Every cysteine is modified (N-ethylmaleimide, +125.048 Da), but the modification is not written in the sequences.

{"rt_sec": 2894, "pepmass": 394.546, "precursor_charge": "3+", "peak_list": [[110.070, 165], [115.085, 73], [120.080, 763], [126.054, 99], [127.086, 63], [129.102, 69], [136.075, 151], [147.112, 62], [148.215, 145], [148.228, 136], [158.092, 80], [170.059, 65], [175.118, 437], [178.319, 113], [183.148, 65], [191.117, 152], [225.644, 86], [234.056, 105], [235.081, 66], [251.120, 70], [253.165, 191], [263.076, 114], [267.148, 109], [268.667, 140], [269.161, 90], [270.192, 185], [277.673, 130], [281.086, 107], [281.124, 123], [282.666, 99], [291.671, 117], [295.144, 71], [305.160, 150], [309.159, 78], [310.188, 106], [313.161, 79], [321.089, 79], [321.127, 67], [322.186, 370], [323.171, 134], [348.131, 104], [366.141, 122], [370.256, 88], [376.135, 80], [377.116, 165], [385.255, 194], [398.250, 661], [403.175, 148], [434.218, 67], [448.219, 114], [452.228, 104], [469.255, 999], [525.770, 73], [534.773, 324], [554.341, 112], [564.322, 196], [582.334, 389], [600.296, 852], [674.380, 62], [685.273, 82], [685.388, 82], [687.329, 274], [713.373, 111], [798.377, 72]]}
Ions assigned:
175.12 y1 +R
322.19 y2 +F
469.26 y3 +F
600.30 y4 +M
687.33 y5 +S
534.77 y8++ +RQP
270.19 b2 +IR
398.25 b3 +Q
582.33 b5 +PS
291.67 b5++
713.37 b6 +M
158.09 y1-NH3
305.16 y2-NH3
452.23 y3-NH3
525.77 y8-H2O++
253.17 b2-NH3
127.09 b2-NH3++
191.12 b3-NH3++
564.32 b5-H2O
282.67 b5-H2O++
370.26 a3
554.34 a5
267.15 int FF-CO
295.14 int FF
120.08 imm. F
Proposed peptide: IRQPSMFFR - 0.99
PTMs: none
Theoretical neutral mass: 1180.6175 Da
Explained intensity: 63%
Cleavages seen: 8 of 8
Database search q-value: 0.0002

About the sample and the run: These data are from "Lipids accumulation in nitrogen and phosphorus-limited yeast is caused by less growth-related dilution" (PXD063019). The study's record names Yarrowia lipolytica and Rhodotorula toruloides. Sample details: strain: IFO0880; material: cells; method: label-free data-dependent acquisition, Orbitrap Fusion Lumos. The peptides result from digestion with trypsin. For these spectra the fragmentation method was HCD.